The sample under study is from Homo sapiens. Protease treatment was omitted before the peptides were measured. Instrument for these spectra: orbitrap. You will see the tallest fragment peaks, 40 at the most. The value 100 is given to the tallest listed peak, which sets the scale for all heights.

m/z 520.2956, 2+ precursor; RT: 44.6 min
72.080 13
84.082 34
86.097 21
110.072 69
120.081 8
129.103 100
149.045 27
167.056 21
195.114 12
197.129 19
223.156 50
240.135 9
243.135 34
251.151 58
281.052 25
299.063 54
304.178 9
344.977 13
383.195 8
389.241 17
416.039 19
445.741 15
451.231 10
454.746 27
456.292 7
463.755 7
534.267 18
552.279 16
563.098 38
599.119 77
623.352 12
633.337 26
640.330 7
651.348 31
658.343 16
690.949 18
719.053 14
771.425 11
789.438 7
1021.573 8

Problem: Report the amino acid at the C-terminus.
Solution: L/I = leucine or isoleucine.

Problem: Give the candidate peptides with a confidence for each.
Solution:
* HLAETVKEI 0.99

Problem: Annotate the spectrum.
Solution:
ion	m/z
H immonium	110.072
b2	251.151
a2	223.156
y2-H2O	243.135
K-NH3 immonium	84.082
b6	651.348
b8++	454.746
b6-H2O	633.337
L/I immonium	86.097
b5-H2O	534.267
y3	389.241
b5	552.279
b8-H2O++	445.741
V immonium	72.080
a6	623.352
y7-H2O	771.425
b4	451.231
b3-H2O	304.178
y7	789.438

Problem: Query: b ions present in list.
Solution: b2, b4, b5, b6 and b8.